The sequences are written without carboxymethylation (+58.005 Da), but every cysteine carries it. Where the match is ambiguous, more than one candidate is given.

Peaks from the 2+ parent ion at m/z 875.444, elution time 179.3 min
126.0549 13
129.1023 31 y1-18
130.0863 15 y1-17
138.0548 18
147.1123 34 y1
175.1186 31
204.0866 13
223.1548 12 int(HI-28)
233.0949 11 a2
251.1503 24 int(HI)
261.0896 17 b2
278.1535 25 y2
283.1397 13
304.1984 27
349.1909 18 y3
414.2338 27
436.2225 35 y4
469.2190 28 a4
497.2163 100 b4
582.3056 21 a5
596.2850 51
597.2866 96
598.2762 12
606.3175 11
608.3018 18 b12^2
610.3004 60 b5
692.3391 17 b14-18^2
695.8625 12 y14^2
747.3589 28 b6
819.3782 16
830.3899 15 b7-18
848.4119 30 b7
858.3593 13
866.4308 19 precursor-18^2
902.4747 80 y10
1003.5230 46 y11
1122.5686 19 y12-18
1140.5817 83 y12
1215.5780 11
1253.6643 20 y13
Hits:
1. CVVHIHTPAGAAVSAMK (almost certain)
Chemical formula: C75H124N22O22S2
Calculated mass: 1748.8702 Da
Matched intensity: 70%
Cleavages seen: 11 of 16
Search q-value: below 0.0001
Protein: Alpha-adducin (ADD1, U3BT02)
Protein positions: 236-252
Order not shown by the fragments: C1-V2, P8-A12

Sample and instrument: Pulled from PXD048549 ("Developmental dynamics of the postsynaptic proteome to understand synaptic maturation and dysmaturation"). Species listed for the study: Callithrix jacchus and Mus musculus. The sample: health: normal; time: adult; extract: postsynaptic density fraction. Proteolysis: trypsin. Spectra were recorded on Q Exactive HF-X using HCD fragmentation.